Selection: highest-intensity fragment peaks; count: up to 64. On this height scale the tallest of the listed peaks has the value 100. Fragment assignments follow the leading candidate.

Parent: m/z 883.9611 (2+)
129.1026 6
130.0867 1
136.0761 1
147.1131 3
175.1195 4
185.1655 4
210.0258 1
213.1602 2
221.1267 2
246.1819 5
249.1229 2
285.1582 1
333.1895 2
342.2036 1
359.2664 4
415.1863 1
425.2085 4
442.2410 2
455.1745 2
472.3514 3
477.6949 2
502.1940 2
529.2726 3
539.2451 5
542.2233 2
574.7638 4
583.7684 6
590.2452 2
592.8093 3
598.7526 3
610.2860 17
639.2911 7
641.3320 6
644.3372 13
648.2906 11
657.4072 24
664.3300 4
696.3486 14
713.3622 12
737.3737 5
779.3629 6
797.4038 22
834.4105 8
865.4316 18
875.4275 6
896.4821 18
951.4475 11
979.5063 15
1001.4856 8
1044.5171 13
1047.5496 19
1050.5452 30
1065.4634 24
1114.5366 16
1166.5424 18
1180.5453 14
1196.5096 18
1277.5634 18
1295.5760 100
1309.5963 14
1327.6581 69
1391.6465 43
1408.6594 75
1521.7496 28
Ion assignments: 129.1026 = y1-H2O | 130.0867 = y1-NH3 | 147.1131 = y1 | 185.1655 = a2 | 213.1602 = b2 | 246.1819 = y2 | 342.2036 = b3 | 359.2664 = y3 | 472.3514 = y4 | 574.7638 = b11-H2O^2 | 583.7684 = b11^2 | 592.8093 = y10^2 | 639.2911 = b12-H2O^2 | 641.3320 = y11^2 | 648.2906 = b12^2 | 713.3622 = y13^2 | 951.4475 = b9 | 1047.5496 = y9 | 1166.5424 = b11 | 1277.5634 = b12-H2O | 1295.5760 = b12 | 1408.6594 = b13 | 1521.7496 = b14
Candidates:
  VIESGPHC[Carbamidomethyl]ANTEIIVK [0.99]
Modifications: carbamidomethylation on C8
Elemental formula: C76H127N21O25S
Calculated mass: 1765.9033 Da
Precursor error: +2.5 ppm
Matched intensity: 43%
Bond coverage: 11 of 15
Taxon: Homo sapiens
Observed mass: 1765.908 Da
Residues the ladder does not order: V1-I2, S4-G5, C8-A9, N10-T11

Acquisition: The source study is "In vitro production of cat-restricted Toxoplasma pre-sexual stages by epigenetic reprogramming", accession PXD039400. Species listed for the study: Homo sapiens and Toxoplasma gondii RH. Experimental condition: strain: RH AP2XII-1 mAID / AP2XI-2 mAID; material: infected human foreskin fibroblast cells; genotype: AP2XII-1 and AP2XI-2 conditional double knockdown (auxin-inducible degron); treatment: indole-3-acetic acid (AP2 depletion); time: 48 h; medium: DMEM with 10% fetal bovine serum. Digestion: trypsin. MS used: Q Exactive HF.